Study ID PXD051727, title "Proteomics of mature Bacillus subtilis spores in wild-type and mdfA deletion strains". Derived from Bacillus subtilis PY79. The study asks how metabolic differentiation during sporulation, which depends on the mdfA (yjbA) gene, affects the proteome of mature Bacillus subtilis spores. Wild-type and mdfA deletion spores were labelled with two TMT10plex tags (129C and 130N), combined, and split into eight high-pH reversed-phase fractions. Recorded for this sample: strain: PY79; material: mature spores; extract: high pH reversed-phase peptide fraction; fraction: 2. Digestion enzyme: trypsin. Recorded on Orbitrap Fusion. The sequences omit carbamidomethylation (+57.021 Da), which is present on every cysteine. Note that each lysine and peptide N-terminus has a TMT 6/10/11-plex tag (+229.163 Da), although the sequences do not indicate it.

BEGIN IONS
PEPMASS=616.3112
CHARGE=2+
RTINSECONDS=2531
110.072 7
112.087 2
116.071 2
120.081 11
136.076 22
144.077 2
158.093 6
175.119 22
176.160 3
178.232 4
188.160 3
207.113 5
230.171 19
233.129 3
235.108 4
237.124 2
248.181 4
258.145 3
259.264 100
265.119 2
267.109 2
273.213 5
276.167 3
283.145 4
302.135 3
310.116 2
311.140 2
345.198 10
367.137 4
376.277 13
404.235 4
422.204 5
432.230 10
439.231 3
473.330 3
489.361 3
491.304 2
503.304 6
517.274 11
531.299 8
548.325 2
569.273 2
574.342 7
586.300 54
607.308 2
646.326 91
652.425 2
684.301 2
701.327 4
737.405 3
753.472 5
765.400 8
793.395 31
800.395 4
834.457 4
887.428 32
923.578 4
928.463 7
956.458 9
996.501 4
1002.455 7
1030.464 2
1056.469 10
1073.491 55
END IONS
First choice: DSVDFYTR - high
Monoisotopic mass: 1230.6084 Da
Precursor error: -0.4 ppm
Share of listed intensity explained: 58%
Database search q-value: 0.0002
Taxon: Bacillus subtilis
Residues whose order the peaks leave open: none
What each peak is:
112.09: immonium R-NH3
120.08: immonium F
136.08: immonium Y
158.09: y1-NH3
175.12: y1
230.17: whole tag
237.12: internal YT-CO
265.12: internal YT
276.17: y2
283.15: internal FY-CO
302.14: internal SVD
311.14: internal FY
345.20: b1
404.24: a2
422.20: y3-NH3
432.23: b2
439.23: y3
503.30: a3
531.30: b3
569.27: y4-NH3
586.30: y4
607.31: p-H2O 2+
646.33: b4
684.30: y5-NH3
701.33: y5
765.40: a5
793.40: b5
800.40: y6
887.43: y7
928.46: a6
956.46: b6